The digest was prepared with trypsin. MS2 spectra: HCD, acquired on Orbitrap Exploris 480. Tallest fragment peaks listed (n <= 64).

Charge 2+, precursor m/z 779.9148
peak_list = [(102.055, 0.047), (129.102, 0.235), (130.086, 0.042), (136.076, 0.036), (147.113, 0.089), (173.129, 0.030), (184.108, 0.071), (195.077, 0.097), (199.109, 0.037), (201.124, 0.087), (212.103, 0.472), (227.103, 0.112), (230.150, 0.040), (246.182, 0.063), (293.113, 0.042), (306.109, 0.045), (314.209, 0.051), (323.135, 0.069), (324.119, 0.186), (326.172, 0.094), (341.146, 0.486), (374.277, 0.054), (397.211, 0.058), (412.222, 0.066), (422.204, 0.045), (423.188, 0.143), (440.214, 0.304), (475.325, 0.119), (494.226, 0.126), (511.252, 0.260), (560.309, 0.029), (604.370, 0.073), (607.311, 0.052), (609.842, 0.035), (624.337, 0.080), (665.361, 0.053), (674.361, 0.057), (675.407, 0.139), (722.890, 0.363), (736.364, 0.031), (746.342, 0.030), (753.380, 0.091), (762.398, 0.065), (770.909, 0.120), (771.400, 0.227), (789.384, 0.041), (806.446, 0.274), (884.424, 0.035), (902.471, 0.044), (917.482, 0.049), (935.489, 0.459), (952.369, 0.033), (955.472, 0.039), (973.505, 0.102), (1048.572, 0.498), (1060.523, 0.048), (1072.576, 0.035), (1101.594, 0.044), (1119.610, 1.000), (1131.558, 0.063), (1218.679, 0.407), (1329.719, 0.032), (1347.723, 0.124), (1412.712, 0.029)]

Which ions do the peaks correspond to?
147.113 -> y1+; 246.182 -> y2+; 374.277 -> y3+; 475.325 -> y4+; 604.370 -> y5+; 675.407 -> y6+; 806.446 -> y7+; 935.489 -> y8+; 1048.572 -> y9+; 1119.610 -> y10+; 560.309 -> y10++; 1218.679 -> y11+; 609.842 -> y11++; 1347.723 -> y12+; 674.361 -> y12++; 722.890 -> y13++; 212.103 -> b2+; 341.146 -> b3+; 440.214 -> b4+; 511.252 -> b5+; 624.337 -> b6+; 753.380 -> b7+; 884.424 -> b8+; 1412.712 -> b13+; 129.102 -> y1-H2O+; 130.086 -> y1-NH3+; 917.482 -> y8-H2O+; 1101.594 -> y10-H2O+; 1329.719 -> y12-H2O+; 665.361 -> y12-H2O++; 195.077 -> b2-NH3+; 323.135 -> b3-H2O+; 324.119 -> b3-NH3+; 422.204 -> b4-H2O+; 423.188 -> b4-NH3+; 494.226 -> b5-NH3+; 607.311 -> b6-NH3+; 184.108 -> a2+; 412.222 -> a4+; 770.909 -> prec-H2O++; 771.400 -> prec-NH3++; 199.109 -> internal PE-CO; 227.103 -> internal PE; 230.150 -> internal TK; 326.172 -> internal PEV; 397.211 -> internal PEVA; 102.055 -> immonium E

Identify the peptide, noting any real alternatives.
NPEVALEMAETKVK - secure

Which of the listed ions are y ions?
y1, y2, y3, y4, y5, y6, y7, y8, y9, y10, y11, y12 and y13.

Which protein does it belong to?
H(2)/formate:CoB-CoM heterodisulfide,ferredoxin reductase subunit B1 (hdrB1, Q6LY38, Methanococcus maripaludis), residues 209 to 222.